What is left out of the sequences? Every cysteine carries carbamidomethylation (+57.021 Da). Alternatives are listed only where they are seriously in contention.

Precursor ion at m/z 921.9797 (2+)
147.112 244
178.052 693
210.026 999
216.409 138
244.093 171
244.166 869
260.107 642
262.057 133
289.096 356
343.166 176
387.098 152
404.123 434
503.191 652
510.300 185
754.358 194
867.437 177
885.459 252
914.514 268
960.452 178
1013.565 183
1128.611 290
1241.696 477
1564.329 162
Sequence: VCQDVLDVLDESLIPK
Certainty: probable, 90%
Elemental formula: C80H135N19O28S
Mass error: +0.2 ppm
Explained intensity: 55%
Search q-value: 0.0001
From protein: 14-3-3 domain-containing protein (ASPBRDRAFT_197436, A0A1L9UGE7)
Observed mass: 1841.945 Da
Residues whose order the peaks leave open: V1-C2, Q3-D4, D7-V8, L9-I14
Assigned peaks: y1 147.112 | int QD 244.093 | y2 244.166 | b2 260.107 | int CQ 289.096 | int CQD 404.123 | b4 503.191 | y8 914.514 | y10 1128.611 | y11 1241.696

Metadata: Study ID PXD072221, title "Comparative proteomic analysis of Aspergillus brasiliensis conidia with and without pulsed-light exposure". The sample was obtained from Aspergillus brasiliensis CBS 101740. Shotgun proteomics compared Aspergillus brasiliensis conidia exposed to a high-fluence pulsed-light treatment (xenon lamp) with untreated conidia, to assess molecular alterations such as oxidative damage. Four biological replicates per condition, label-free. Proteolytic enzyme: trypsin. The data come from Q Exactive HF.